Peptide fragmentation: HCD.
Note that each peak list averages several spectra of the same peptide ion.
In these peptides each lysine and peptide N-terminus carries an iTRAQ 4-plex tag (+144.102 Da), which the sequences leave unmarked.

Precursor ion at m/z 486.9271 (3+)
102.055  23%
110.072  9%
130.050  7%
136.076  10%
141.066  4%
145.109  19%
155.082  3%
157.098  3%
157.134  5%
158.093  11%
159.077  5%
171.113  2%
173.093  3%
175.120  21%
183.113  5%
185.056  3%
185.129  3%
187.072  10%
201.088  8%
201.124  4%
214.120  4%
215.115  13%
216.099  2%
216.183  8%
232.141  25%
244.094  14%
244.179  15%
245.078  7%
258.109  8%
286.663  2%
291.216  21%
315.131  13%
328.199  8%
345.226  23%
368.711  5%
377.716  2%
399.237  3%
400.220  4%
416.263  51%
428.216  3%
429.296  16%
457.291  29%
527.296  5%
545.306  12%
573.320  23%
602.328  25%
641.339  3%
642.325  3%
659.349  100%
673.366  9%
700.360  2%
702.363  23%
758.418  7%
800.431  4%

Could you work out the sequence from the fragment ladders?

At charge 3+, a precursor m/z of 486.9271 gives a neutral mass of 1457.759 Da.

Reading the y ions from the C-terminus, with water plus a proton (19.018) as the start:
y1 175.120: +156.102 = R
y2 232.141: +57.021 = G
y3 345.226: +113.085 = L/I
y4 416.263: +71.037 = A
y5 545.306: +129.043 = E
y6 602.328: +57.022 = G
y7 659.349: +57.021 = G
y8 758.418: +99.069 = V
The whole peptide (MH+) lies 700.35 above the last y ion, matching residues left unassigned

b ladder, read from the N-terminal end, beginning with a proton (1.007):
b1 244.179: +243.172 = V with the terminal +144.10
b3 457.291: +213.112 = possibly G + R, or N + V
b? 800.431: +343.140 = residues left unassigned

Given the precursor mass, the b ion at 457.291 and the y ion at 758.418 break bonds that are 244.07 apart: possibly D + E

Reading, N- to C-terminus: V(213.112 Da)(244.07 Da)VGGEALGR (unresolved stretches are given as masses). L = Leu or Ile.

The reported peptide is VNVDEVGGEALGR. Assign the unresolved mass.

213.112 = NV (calculated 213.111)
244.07 = DE (calculated 244.070)
Calculated mass 1457.760 Da; observed 1457.759 Da.

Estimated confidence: 0.99
Peak identities:
mz,ion
175.120,y1
232.141,y2
345.226,y3
416.263,y4
545.306,y5
602.328,y6
659.349,y7
758.418,y8
244.179,b1
457.291,b3
800.431,b6
158.093,y1-NH3
215.115,y2-NH3
328.199,y3-NH3
399.237,y4-NH3
527.296,y5-H2O
641.339,y7-H2O
642.325,y7-NH3
216.183,a1
429.296,a3
157.098,VG internal
157.134,AL-CO internal
159.077,GE-CO internal
171.113,LG internal
173.093,EA-CO internal
185.129,AL internal
187.072,GE internal
201.088,EA internal
214.120,NV internal
244.094,GGE internal
245.078,DE internal
258.109,GEA internal
315.131,GGEA internal
102.055,immonium E
145.109,intact tag